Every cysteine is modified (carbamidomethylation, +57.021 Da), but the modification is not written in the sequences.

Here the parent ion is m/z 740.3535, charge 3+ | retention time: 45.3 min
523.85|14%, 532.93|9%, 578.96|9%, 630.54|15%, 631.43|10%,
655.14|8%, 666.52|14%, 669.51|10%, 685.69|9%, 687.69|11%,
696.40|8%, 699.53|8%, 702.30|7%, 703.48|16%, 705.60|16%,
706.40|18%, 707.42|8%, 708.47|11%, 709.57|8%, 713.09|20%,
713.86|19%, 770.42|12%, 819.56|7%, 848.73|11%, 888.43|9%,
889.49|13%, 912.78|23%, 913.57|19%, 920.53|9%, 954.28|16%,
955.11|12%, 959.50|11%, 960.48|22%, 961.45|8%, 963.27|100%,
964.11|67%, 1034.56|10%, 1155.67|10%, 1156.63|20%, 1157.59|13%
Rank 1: FM[Oxidation]TGADRPGDPVAWQENAIK
Certainty: 0.90
Could also be: none found
Modifications: oxidation on M2 | Matched intensity: 35% | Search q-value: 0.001 | Taxon: Pseudomonas putida | Measured neutral mass: 2218.039 Da | Order not fixed by the main ion series: F1-M2, G4-A5, D6-R7, P8-D10, P11-V12, Q15-K20
Fragment annotation: 963.27 is y18++, 912.78 is y17++, 713.09 is y13++, 666.52 is b13++, 959.50 is y8, 848.73 is y15++, 1155.67 is y10, 532.93 is b10++, 888.43 is y7, 655.14 is y12-H2O++, 702.30 is y6

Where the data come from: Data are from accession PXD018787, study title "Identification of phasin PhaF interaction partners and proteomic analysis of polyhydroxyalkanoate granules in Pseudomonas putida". Sample species: Pseudomonas putida KT2440. Pull-down eluates or isolated PHA granules run briefly on SDS-PAGE, two gel slices trypsin-digested; nanoLC on Acclaim PepMap C18 (110 min gradient), LTQ-Orbitrap Velos positive mode, top-15 CID. Sample conditions: strain: KT2440; material: PHA granules; medium: M63 nitrogen-limited minimal medium with 15 mM sodium octanoate; time: 24 hours; extract: sucrose gradient granule isolation. Proteins were proteolysed with trypsin. Peptides were fragmented with CID and the spectra were recorded on LTQ Orbitrap Velos. MS2 resolution: low (0.5 m/z tolerance).